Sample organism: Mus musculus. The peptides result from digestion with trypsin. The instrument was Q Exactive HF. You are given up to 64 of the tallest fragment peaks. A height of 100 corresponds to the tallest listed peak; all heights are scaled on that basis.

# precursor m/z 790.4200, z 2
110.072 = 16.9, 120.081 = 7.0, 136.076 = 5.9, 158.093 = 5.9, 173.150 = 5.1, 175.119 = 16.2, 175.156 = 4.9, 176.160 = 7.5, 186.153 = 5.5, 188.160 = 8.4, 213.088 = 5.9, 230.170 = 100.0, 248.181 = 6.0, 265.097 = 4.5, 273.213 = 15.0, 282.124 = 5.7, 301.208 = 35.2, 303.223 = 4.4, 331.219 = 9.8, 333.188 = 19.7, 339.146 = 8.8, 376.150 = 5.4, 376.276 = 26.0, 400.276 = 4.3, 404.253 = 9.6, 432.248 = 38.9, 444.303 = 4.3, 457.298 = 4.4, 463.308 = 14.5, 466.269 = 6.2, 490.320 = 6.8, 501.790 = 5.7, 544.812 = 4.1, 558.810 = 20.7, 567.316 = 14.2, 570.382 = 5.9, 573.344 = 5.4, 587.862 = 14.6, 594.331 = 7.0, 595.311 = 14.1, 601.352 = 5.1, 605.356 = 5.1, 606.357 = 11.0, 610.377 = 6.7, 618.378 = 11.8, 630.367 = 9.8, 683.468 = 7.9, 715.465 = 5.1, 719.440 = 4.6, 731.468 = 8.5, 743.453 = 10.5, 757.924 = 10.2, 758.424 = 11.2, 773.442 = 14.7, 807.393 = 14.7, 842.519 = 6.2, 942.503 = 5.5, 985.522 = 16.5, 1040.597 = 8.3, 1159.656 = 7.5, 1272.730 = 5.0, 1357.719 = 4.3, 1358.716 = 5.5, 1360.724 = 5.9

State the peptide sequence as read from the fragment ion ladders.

Since the precursor at m/z 790.4200 has charge 2+, its neutral mass is 1578.825 Da.

y series read C-terminus first; origin at water plus a proton (19.018):
y1 376.276: +357.258 = K(+229.16)
y2 463.308: +87.032 = S
y3 610.377: +147.069 = F
y4 773.442: +163.065 = Y
y6 985.522: +212.080 = a mass that would fit D + P
Whole peptide (MH+) minus the last y ion: 594.31 = an unresolved gap

b ions in order from the N-terminus, measured from a proton (1.007):
b1 301.208: +300.201 = A with the terminal +229.16
b2 432.248: +131.040 = M
b3 595.311: +163.063 = Y
b5 807.393: +212.082 = a mass that would fit D + P

The steps fix [+229.1629]-AMY[212.082]YFSK[+229.1629], where a mass stands for residues that they leave open.

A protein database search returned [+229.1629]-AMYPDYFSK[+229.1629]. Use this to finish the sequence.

212.082: PD, 212.080 by calculation
The peptide's calculated mass is 1578.816 Da.

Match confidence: 99%
Labelled peaks:
imm. F: 120.08
imm. Y: 136.08
tag ion: 230.17
a1: 273.21
b1: 301.21
YPD internal: 376.15
y1: 376.28
a2: 404.25
b2: 432.25
y2: 463.31
a3: 567.32
b3: 595.31
y3: 610.38
y4: 773.44
b5: 807.39
y6: 985.52
Likely interfering peptide: [+229.1629]-TIEGIVM[+15.9949]AADSAR (2+), giving y1 175.12, y3 333.19, b2 444.30, b3 573.34, b4 630.37, b5 743.45, b6 842.52